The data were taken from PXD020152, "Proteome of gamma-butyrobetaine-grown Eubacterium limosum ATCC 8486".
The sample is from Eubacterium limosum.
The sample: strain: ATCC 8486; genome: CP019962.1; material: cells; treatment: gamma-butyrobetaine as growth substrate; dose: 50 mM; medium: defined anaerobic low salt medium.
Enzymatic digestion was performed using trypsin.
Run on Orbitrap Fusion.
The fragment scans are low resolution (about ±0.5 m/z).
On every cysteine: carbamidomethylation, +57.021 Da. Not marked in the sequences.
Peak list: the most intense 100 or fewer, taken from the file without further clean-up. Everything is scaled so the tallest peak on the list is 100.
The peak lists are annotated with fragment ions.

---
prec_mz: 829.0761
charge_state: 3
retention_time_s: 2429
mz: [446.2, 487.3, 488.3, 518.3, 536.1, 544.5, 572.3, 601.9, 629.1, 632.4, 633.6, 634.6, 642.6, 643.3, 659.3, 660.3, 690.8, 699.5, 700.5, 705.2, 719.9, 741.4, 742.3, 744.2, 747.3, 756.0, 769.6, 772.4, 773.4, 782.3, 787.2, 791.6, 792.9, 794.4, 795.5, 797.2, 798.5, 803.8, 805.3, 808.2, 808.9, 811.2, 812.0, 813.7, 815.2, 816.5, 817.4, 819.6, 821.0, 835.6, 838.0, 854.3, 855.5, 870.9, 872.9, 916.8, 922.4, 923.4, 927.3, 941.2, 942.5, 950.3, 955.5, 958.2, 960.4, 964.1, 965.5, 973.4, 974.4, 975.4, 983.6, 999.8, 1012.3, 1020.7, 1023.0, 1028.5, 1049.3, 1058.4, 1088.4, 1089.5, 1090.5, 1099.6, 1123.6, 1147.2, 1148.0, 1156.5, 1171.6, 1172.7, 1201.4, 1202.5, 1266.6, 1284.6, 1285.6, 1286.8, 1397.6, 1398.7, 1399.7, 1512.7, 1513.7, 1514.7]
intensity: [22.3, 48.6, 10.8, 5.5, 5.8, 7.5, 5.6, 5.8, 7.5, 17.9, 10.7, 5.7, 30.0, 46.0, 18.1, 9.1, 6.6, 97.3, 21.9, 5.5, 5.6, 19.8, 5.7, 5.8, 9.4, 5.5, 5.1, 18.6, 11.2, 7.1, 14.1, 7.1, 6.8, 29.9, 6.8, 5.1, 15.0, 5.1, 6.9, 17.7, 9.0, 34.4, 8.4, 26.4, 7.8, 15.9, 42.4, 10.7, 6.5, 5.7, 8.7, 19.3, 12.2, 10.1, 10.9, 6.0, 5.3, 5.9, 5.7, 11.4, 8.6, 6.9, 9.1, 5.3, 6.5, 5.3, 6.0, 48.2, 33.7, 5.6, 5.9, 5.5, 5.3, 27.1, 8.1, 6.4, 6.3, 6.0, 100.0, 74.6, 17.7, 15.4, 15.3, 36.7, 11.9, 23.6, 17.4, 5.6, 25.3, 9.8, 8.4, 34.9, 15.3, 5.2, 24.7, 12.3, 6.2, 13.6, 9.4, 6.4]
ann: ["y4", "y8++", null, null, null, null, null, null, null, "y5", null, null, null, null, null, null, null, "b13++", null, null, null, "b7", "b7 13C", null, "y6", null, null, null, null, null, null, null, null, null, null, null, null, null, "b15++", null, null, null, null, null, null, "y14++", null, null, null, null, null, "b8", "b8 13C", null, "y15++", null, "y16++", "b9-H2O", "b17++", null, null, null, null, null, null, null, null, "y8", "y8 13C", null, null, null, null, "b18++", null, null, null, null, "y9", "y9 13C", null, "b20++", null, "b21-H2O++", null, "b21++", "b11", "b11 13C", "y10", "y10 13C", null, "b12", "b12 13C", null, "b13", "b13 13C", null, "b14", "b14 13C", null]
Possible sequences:
1) QVDADIVLSDDLIDPEDWGTIR (98%)
Chemical formula: C108H169N27O40
Calculated monoisotopic mass: 2484.2020 Da
Share of listed intensity explained: 53%
Cleavages seen: 13 of 21
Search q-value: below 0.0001
Precursor neutral mass: 2484.206 Da
Residues whose order the peaks leave open: Q1-I6, S9-D11, G19-T20